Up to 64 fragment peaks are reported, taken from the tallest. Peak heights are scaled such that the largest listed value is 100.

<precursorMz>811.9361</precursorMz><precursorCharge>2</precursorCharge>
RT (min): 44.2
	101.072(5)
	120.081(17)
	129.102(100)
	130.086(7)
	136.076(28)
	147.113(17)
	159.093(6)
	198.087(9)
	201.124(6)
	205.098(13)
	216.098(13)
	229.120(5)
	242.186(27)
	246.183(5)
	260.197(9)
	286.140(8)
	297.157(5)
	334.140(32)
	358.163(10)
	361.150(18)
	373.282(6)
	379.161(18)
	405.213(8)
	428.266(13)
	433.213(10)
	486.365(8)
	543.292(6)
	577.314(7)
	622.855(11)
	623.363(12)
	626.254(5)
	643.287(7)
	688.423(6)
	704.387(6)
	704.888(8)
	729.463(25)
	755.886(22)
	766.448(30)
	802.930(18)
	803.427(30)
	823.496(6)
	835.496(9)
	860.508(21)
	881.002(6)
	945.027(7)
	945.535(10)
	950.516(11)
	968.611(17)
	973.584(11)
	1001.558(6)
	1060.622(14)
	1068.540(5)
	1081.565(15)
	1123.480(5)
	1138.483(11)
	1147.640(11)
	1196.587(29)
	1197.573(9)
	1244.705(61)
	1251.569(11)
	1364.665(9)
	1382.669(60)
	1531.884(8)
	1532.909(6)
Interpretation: QSYPSSLMGSLALLR
Confidence: confident, 99%
Calculated mass: 1621.8498 Da; Error: +4.8 ppm; Intensity explained: 32%; Taxon: Cellulophaga lytica; Measured neutral mass: 1621.858 Da; Residues whose order the peaks leave open: Q1-S2, G9-R15
Peak identities:
y_7 729.463
y_8 860.508
y_9 973.584
y_10 1060.622
y_11 1147.640
y_12 1244.705
y_12²⁺ 622.855
y_13²⁺ 704.387
b_2 216.098
b_3 379.161
b_2-H2O 198.087
b_3-H2O 361.150
a_1 101.072
parent-H2O²⁺ 802.930
parent-NH3²⁺ 803.427
Y immonium 136.076
y_13²⁺ 13C 704.888

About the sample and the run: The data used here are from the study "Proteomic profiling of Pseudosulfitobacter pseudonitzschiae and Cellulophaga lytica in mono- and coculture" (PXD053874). The study's record names Cellulophaga lytica and Pseudosulfitobacter pseudonitzschiae. Experimental condition: material: cells from agar colonies; medium: RMAR agar (1.2% agar). enzyme=trypsin. Instrument: Orbitrap Exploris 480, HCD.